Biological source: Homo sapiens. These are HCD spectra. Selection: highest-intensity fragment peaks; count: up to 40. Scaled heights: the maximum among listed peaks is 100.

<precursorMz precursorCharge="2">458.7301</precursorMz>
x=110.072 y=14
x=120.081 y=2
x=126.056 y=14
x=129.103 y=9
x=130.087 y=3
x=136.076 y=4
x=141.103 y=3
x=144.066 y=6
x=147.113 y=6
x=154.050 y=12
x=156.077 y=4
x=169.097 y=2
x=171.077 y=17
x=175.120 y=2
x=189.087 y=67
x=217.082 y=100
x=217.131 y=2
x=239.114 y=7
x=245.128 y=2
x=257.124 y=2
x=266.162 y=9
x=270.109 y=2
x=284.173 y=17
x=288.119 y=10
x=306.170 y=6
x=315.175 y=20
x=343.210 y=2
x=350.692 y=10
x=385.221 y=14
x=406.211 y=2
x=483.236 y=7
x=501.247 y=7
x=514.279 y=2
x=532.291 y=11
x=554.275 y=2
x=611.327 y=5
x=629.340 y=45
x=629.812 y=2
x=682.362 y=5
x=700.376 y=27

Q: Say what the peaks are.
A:
217.082 b2
189.087 a2
629.340 y5
700.376 y6
315.175 y5++
284.173 y2
385.221 y3
110.072 immonium H
532.291 y4
350.692 y6++
288.119 b3
266.162 y2-H2O
129.103 y1-H2O
483.236 internal PFTH
239.114 internal TH
306.170 y5-H2O++
147.113 y1
682.362 y6-H2O
611.327 y5-H2O
141.103 internal AP-CO
130.087 y1-NH3
245.128 internal PF
270.109 b3-H2O
514.279 y4-H2O
406.211 y7-H2O++
120.081 immonium F
169.097 internal AP

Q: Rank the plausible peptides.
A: {"SEAPFTHK": "99%"}

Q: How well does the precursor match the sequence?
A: The expected m/z is 458.7298, making the error +0.7 ppm.

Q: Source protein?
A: Nexilin (NEXN, Q0ZGT2), residues 503 to 510.

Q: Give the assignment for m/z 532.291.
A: What appears at m/z 532.291 is y4, namely the last 4 residues (FTHK), charge 1+.